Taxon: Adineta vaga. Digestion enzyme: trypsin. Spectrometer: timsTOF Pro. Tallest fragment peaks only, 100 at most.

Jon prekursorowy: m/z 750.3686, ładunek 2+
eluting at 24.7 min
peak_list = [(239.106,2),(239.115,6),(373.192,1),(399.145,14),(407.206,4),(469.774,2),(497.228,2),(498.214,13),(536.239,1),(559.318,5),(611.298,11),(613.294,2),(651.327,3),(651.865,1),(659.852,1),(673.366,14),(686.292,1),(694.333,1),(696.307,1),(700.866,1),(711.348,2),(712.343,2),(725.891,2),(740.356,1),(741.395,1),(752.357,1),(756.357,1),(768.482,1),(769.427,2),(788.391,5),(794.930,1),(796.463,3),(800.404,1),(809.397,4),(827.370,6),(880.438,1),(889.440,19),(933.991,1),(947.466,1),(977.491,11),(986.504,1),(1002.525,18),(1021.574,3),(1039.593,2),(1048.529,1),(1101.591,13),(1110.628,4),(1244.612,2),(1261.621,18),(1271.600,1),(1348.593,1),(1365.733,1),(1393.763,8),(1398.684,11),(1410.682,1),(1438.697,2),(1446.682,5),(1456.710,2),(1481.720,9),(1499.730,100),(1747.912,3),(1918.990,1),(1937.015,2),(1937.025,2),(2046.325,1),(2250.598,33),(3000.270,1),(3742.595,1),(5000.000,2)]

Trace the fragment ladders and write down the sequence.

The precursor m/z of 750.3686 at charge 2+ translates to a neutral mass of 1498.723 Da.

y ladder, read from the C-terminal end, beginning with water plus a proton (19.018):
y(n) 559.318: +540.300 = residues left unassigned
y(n) 673.366: +114.048 = N
y(n) 788.391: +115.025 = D
y(n) 889.440: +101.049 = T
y(n) 1002.525: +113.085 = L/I
y(n) 1101.591: +99.066 = V
y(n) 1261.621: +160.030 = C(+57.02)
y(n) 1398.684: +137.063 = H
Last y ion to whole peptide (MH+): 101.05 = T

Stepping through the b ions from the N-terminus, beginning from a proton (1.007):
b2 239.115: +238.108 = tentatively H + T, order unknown
b3 399.145: +160.030 = C(+57.02)
b4 498.214: +99.069 = V
b5 611.298: +113.084 = L/I
b6 712.343: +101.045 = T
b7 827.370: +115.027 = D

The steps fix THC(cam)VLTDN[540.300 Da], where a mass stands for residues that they leave open. L is written for L/I.

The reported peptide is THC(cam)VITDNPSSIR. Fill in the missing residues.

- PSSIR: calculated 540.302, observed 540.300
Its calculated mass is 1498.720 Da, and the precursor gives 1498.723.

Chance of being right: 99%
Peak identities:
559.318,y5
673.366,y6
788.391,y7
889.440,y8
1002.525,y9
1101.591,y10
1261.621,y11
1398.684,y12
239.115,b2
399.145,b3
498.214,b4
611.298,b5
712.343,b6
827.370,b7
694.333,b6-H2O
1499.730,prec
373.192,int. C(cam)VI